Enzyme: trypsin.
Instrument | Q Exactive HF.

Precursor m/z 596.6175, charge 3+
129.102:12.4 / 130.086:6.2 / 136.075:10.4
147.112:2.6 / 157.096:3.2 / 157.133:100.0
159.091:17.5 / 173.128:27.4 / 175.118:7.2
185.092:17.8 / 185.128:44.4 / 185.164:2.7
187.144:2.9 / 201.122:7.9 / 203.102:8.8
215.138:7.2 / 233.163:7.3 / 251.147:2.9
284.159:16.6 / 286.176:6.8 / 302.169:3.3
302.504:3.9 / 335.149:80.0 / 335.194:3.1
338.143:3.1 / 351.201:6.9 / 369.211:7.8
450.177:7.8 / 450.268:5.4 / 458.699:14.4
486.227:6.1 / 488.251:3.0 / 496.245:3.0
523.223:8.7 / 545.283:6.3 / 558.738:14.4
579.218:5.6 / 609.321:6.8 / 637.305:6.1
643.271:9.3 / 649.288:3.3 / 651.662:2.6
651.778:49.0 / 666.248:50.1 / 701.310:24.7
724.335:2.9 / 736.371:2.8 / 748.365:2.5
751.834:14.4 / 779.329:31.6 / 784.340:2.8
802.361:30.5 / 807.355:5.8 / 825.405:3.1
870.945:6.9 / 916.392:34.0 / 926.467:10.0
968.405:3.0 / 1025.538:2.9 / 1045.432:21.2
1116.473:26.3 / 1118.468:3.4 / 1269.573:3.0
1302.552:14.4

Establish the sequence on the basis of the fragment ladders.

The precursor m/z of 596.6175 at charge 3+ translates to a neutral mass of 1786.831 Da.

y series, read from the C-terminus, beginning at water plus a proton (19.018):
y1 175.118: +156.100 = R
y2 335.149: +160.031 = C(+57.02)
y3 450.177: +115.028 = D
y4 579.218: +129.041 = E
y5 666.248: +87.030 = S
y6 779.329: +113.081 = L/I
y7 916.392: +137.063 = H
y8 1045.432: +129.040 = E
y9 1116.473: +71.041 = A
y10 1302.552: +186.079 = W
The whole peptide (MH+) lies 485.29 above the last y ion, matching a stretch of undetermined residues

b ladder, starting at 1.007 for a proton, read from the N-terminus:
b2 185.128: +184.121 = a gap that may be A + L/I (this step gives no order)
b3 286.176: +101.048 = T

Joining the ladders at b 286.176 and y 1302.552: 200.12 = a gap that may be L/I + S, or T + V (this step gives no order)

The steps fix [gap 184.121]T[gap 200.12]WAEHLSEDC(+57.02)R, where a mass stands for residues that they leave open. Leu and Ile weigh the same, so both are written L.

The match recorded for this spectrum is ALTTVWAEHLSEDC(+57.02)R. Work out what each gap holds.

AL weighs 184.121, for the gap of 184.121.
TV weighs 200.116, for the gap of 200.12.
Its calculated mass is 1786.831 Da, and the precursor gives 1786.831.

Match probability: 99%
Annotation: 157.133 a2, 335.149 y2, 666.248 y5, 651.778 y10 2+, 185.128 b2, 916.392 y7, 779.329 y6, 802.361 y13 2+, 173.128 TV-CO internal, 1116.473 y9, 701.310 y11 2+, 1045.432 y8, 185.092 TT-H2O internal, 159.091 immonium W, 284.159 TTV-H2O internal, 558.738 y9 2+, 751.834 y12 2+, 458.699 y7 2+, 1302.552 y10, 643.271 y10-NH3 2+, 203.102 TT internal, 523.223 y8 2+, 201.122 TV internal, 450.177 y3, 369.211 b4-H2O, 175.118 y1, 215.138 LT internal, 286.176 b3, 807.355 b14 2+, 579.218 y4, 302.169 TTV internal, 338.143 AEH internal, 488.251 TTVW internal, 251.147 HL internal, 187.144 LT-CO internal